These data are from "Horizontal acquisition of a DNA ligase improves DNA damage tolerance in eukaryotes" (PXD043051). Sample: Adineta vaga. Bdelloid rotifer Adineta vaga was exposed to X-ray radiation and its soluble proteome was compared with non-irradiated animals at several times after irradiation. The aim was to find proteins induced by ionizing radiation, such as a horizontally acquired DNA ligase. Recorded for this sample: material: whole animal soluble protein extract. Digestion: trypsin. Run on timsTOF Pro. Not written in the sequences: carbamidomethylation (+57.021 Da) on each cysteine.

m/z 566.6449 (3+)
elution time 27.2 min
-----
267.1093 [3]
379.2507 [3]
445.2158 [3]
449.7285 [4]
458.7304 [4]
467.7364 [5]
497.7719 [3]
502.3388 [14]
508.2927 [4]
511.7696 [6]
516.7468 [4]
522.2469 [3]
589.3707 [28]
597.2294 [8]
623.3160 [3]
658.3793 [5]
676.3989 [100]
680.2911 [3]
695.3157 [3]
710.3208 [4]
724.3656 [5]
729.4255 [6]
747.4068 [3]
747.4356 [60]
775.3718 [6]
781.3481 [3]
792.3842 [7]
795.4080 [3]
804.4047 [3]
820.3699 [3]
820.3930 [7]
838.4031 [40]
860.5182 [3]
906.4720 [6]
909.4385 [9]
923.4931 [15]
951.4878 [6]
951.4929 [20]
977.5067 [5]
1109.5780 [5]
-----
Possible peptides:
#1 LKHEDTNLASSTIIR	near certain, 99%
Chemical formula: C72H124N22O25; Error: +1.2 ppm; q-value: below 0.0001; Observed mass: 1696.913 Da; Order not shown by the fragments: L1-H3, T12-R15
Explained peaks: internal HE at 267.1093 | b3 at 379.2507 | b8-17^2+ at 467.7364 | y4 at 502.3388 | b4 at 508.2927 | b9^2+ at 511.7696 | y5 at 589.3707 | b5 at 623.3160 | y6-18 at 658.3793 | y6 at 676.3989 | b6 at 724.3656 | y7-18 at 729.4255 | y7 at 747.4356 | b7-18 at 820.3930 | b7 at 838.4031 | y8 at 860.5182 | a8 at 923.4931 | b8 at 951.4878 | b10 at 1109.5780